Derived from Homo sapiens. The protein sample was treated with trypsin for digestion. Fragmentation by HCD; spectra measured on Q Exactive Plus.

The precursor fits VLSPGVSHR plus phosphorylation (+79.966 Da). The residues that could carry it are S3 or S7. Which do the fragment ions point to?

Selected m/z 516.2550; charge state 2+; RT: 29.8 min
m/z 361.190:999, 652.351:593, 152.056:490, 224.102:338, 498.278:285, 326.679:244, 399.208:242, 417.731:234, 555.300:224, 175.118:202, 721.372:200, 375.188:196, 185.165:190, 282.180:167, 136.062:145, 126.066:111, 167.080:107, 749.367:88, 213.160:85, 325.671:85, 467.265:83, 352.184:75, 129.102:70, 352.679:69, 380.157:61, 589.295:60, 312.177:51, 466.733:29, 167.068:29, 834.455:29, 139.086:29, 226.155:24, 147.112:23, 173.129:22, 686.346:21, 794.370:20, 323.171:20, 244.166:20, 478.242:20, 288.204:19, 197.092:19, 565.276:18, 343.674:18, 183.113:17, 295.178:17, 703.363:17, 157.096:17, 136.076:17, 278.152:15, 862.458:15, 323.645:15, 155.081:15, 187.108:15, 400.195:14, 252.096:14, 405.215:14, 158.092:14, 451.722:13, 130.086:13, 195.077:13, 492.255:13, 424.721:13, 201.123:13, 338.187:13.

S3 accounts for y6²⁺ at 326.679, y4 at 498.278 and y6 at 652.351, which S7 cannot do. So it is S3: VLS[Phospho]PGVSHR.

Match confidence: 0.99
Peak annotations: 129.102 [GV-CO internal]; 155.081 [PG internal]; 157.096 [GV internal]; 158.092 [y1-NH3]; 175.118 [y1]; 185.165 [a2]; 187.108 [VS internal]; 213.160 [b2]; 278.152 [y5²⁺]; 282.180 [b3-H3PO4]; 312.177 [y2]; 326.679 [y6²⁺]; 361.190 [y7-H3PO4²⁺]; 380.157 [b3]; 399.208 [y3]; 417.731 [y8-H3PO4²⁺]; 467.265 [p-H3PO4²⁺]; 478.242 [PGVSH internal]; 498.278 [y4]; 555.300 [y5]; 652.351 [y6]; 721.372 [y7-H3PO4]; 834.455 [y8-H3PO4]